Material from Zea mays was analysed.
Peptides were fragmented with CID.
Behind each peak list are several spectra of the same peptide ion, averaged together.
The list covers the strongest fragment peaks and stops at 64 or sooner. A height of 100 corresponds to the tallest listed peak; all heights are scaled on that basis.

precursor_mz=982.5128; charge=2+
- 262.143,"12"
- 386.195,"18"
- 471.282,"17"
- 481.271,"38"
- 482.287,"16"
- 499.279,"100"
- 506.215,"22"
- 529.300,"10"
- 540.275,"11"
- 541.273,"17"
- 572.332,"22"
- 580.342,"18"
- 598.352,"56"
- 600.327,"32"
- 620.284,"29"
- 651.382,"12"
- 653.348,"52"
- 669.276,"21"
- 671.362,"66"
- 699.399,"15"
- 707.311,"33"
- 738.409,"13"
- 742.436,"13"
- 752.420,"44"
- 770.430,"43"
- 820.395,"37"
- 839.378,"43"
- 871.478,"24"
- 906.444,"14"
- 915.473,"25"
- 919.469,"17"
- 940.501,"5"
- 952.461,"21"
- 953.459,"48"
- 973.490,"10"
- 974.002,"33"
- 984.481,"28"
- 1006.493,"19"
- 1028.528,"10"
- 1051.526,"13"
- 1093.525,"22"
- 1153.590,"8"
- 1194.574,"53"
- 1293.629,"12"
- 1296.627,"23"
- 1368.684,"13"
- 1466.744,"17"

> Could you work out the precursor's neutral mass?
Take the m/z, subtract 1.00728, multiply what remains by 2, and you get 1963.011 Da.

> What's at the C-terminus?
K, lysine.

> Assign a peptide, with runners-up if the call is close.
GSLAGITAVTSSVLSASEADK
Conf.: almost certain, 99%

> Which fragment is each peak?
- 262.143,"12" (none)
- 386.195,"18" (b5)
- 471.282,"17" (a6)
- 481.271,"38" (b6-H2O)
- 482.287,"16" (none)
- 499.279,"100" (b6)
- 506.215,"22" (none)
- 529.300,"10" (none)
- 540.275,"11" (none)
- 541.273,"17" (none)
- 572.332,"22" (a7)
- 580.342,"18" (none)
- 598.352,"56" (none)
- 600.327,"32" (b7)
- 620.284,"29" (y6)
- 651.382,"12" (none)
- 653.348,"52" (b8-H2O)
- 669.276,"21" (none)
- 671.362,"66" (b8)
- 699.399,"15" (none)
- 707.311,"33" (y7)
- 738.409,"13" (none)
- 742.436,"13" (a9)
- 752.420,"44" (b9-H2O)
- 770.430,"43" (b9)
- 820.395,"37" (y8)
- 839.378,"43" (none)
- 871.478,"24" (b10)
- 906.444,"14" (none)
- 915.473,"25" (none)
- 919.469,"17" (y9)
- 940.501,"5" (b11-H2O)
- 952.461,"21" (none)
- 953.459,"48" (none)
- 973.490,"10" (prec-H2O^2+)
- 974.002,"33" (prec-NH3^2+)
- 984.481,"28" (none)
- 1006.493,"19" (y10)
- 1028.528,"10" (none)
- 1051.526,"13" (none)
- 1093.525,"22" (y11)
- 1153.590,"8" (none)
- 1194.574,"53" (y12)
- 1293.629,"12" (y13)
- 1296.627,"23" (none)
- 1368.684,"13" (none)
- 1466.744,"17" (none)